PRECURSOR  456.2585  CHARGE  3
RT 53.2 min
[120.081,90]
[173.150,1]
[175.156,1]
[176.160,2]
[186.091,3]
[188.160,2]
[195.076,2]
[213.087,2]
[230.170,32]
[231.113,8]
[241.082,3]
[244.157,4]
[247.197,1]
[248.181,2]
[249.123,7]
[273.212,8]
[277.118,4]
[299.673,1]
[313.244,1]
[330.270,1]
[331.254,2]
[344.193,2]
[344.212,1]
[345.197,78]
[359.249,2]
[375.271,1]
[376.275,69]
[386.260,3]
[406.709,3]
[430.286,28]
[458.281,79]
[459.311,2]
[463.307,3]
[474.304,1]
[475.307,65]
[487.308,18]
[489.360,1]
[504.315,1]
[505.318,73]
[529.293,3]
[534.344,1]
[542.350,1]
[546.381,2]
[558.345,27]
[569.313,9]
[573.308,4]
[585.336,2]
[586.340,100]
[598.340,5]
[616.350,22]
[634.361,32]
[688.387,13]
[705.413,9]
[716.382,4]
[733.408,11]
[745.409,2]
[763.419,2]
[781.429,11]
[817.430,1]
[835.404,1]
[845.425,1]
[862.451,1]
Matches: {"[+229.1629]-DLQFEEK[+229.1629]": "98%"}
Chemical formula: C56[13C]8H101N11[15N]2O19
Calculated monoisotopic mass: 1365.7546 Da
Precursor mass error: -0.7 ppm
Matched intensity: 81%
Measured neutral mass: 1365.754 Da
Ion assignments:
b3	586.34
immonium F	120.08
b2	458.28
b1	345.20
y2	505.32
y1	376.28
whole tag	230.17
y3	634.36
a2	430.29
a3	558.35
y3-H2O	616.35
y2-H2O	487.31
b4	733.41
y4	781.43
b3-NH3	569.31
a4	705.41
internal FE-CO	249.12
y2-H2O²⁺	244.16
b4-NH3	716.38
internal FE	277.12
y1-NH3	359.25
y4-H2O	763.42
b5	862.45
b5-NH3	845.43

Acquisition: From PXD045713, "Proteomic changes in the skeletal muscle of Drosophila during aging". organism=Drosophila melanogaster. The digesting enzyme was trypsin. Measured on Orbitrap Fusion (HCD).